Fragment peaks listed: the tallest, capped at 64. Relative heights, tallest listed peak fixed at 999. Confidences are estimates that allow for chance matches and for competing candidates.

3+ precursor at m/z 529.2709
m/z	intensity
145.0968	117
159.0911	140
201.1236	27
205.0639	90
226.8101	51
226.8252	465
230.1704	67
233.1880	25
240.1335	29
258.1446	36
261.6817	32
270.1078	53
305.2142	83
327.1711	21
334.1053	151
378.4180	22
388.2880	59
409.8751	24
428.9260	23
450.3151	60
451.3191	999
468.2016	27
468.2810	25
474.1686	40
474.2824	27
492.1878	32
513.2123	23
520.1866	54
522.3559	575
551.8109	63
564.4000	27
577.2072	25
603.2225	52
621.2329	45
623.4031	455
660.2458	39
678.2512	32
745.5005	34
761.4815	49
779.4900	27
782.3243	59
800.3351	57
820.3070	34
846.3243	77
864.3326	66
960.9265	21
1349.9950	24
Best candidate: M[Oxidation]GEWTWGVTAK[TMTpro] [0.99]
Chemical formula: C66[13C]7H109N15[15N]2O20S
Calculated mass: 1584.7931 Da
Mass error: -1.4 ppm
Intensity explained: 69%
Bonds covered: 9 of 10
Organism: Bdellovibrio bacteriovorus
Measured neutral mass: 1584.791 Da
Residues whose order the peaks leave open: M1-G2
Peaks accounted for:
451.3191 → y1
522.3559 → y2
261.6817 → y2(2+)
623.4031 → y3
779.4900 → y5
205.0639 → b2
334.1053 → b3
520.1866 → b4
621.2329 → b5
864.3326 → b7
761.4815 → y5-18
474.2824 → y6-18(2+)
270.1078 → b3-64
603.2225 → b5-18
800.3351 → b7-64
846.3243 → b7-18
492.1878 → a4
201.1236 → internal VT
240.1335 → internal GVT-18
258.1446 → internal GVT
159.0911 → imm W
305.2142 → intact tag

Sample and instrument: The digesting enzyme was trypsin. MS instrument: Orbitrap Fusion Lumos.